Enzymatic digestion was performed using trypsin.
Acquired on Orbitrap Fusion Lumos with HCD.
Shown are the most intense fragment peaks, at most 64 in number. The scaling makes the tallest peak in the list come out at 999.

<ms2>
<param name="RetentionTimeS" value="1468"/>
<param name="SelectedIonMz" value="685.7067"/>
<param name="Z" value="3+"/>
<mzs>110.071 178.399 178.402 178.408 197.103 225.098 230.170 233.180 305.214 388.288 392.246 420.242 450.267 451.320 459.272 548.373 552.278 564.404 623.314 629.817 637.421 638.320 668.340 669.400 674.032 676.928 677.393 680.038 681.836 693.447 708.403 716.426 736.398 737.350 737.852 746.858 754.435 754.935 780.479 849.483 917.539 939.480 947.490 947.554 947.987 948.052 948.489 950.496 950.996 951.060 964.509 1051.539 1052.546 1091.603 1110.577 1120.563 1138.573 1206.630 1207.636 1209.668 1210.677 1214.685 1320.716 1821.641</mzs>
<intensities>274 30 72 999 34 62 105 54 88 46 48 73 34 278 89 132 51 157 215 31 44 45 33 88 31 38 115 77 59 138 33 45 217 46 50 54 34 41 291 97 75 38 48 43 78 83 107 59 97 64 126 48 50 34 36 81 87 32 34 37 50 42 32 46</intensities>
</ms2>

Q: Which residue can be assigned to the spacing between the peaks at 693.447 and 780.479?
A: Gap of 87.032 observed, consistent with residue mass 87.032 for serine (S).

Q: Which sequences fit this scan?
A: (tmtpro)-SC(cam)ALLDSSHSELK(tmtpro)
Probability correct: 99%
Not ruled out: none in contention

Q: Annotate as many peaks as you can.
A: 780.479 y(4), 451.320 y(1), 110.071 H immonium, 736.398 b(4), 623.314 b(3), 564.404 y(2), 693.447 y(3), 964.509 b(6), 849.483 b(5), 459.272 y(5)²⁺, 305.214 intact tag, 1138.573 b(8), 1120.563 b(8)-H2O, 917.539 y(5), 225.098 int SH, 681.836 b(10)²⁺, 552.278 b(2), 737.852 b(11)-H2O²⁺ isotope, 1052.546 b(7) isotope, 1051.539 b(7), 392.246 b(1), 737.350 b(11)-H2O²⁺, 638.320 b(9)²⁺, 1110.577 a(8), 450.267 y(5)-H2O²⁺, 1091.603 y(7), 1207.636 y(8) isotope, 197.103 int SH-CO, 708.403 a(4), 1206.630 y(8)